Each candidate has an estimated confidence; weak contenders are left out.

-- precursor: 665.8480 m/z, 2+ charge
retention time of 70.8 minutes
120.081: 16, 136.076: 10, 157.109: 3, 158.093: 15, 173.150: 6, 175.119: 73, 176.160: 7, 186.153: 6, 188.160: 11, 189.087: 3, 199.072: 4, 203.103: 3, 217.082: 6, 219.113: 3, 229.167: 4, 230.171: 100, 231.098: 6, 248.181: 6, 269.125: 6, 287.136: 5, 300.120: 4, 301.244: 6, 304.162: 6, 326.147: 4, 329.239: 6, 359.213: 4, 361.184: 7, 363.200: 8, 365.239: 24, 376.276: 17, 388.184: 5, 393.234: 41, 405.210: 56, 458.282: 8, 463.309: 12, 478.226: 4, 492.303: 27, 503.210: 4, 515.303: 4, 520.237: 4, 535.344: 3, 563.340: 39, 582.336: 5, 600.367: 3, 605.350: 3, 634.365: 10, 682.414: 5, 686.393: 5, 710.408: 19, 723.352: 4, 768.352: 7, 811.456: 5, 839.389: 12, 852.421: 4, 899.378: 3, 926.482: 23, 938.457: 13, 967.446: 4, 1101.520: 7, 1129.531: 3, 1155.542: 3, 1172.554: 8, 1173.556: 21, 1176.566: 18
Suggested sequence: (tmt)-YVAFTDTER (confidence 99%)
Modified residues: a TMT 6/10/11-plex tag on the N-terminus | Error: +3.5 ppm | Precursor neutral mass: 1329.681 Da | Termini: one end was not made by the enzyme
Fragment matches: 175.12 is y1 | 304.16 is y2 | 405.21 is y3 | 520.24 is y4 | 768.35 is y6 | 839.39 is y7 | 938.46 is y8 | 393.23 is b1 | 492.30 is b2 | 563.34 is b3 | 710.41 is b4 | 811.46 is b5 | 926.48 is b6 | 157.11 is y1-H2O | 158.09 is y1-NH3 | 287.14 is y2-NH3 | 388.18 is y3-NH3 | 503.21 is y4-NH3 | 365.24 is a1 | 535.34 is a3 | 682.41 is a4 | 189.09 is int(TD-CO) | 199.07 is int(TD-H2O) | 203.10 is int(TE-CO) | 217.08 is int(TD) | 219.11 is int(AF) | 231.10 is int(TE) | 120.08 is imm. F | 136.08 is imm. Y | 230.17 is cleaved tag

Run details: The sample analysed here came from Mus musculus. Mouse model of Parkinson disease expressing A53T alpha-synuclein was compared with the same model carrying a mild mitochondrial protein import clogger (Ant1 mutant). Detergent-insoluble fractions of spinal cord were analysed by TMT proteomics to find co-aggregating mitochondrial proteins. The sample: material: spinal cord, Triton X-100 insoluble fraction; extract: 0.5% Triton X-100 insoluble fraction. Cleaved with trypsin. Acquisition was done on Orbitrap Fusion Lumos.